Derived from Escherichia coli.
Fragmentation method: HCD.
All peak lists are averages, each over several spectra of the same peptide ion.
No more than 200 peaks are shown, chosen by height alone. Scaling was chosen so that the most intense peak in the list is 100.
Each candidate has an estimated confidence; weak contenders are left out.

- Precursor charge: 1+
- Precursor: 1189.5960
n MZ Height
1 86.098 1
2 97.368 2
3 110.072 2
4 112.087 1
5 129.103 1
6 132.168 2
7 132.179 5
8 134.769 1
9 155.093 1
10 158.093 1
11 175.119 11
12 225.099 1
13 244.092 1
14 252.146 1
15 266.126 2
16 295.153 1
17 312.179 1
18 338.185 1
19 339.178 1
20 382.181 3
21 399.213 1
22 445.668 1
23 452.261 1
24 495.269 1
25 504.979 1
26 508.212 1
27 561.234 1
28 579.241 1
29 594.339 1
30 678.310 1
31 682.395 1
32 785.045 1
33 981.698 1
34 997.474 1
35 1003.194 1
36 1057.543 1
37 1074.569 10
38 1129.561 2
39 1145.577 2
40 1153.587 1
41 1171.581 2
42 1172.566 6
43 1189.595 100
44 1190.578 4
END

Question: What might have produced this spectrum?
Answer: DAGYTAVISHR
Reliability: 99%

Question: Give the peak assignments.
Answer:
mz,ion
175.119,y1 +R
312.179,y2 +H
399.213,y3 +S
682.395,y6 +AVI
1074.569,y10
244.092,b3 +DAG
579.241,b6 +YTA
678.310,b7 +V
594.339,y5-NH3
1057.543,y10-NH3
561.234,b6-H2O
997.474,b10-H2O
1171.581,prec-H2O
1172.566,prec-NH3
1189.595,prec
225.099,int SH
338.185,int ISH
86.098,Imm-L/I
110.072,Imm-H
112.087,Imm-R-NH3

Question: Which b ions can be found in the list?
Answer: b3, b6 and b7.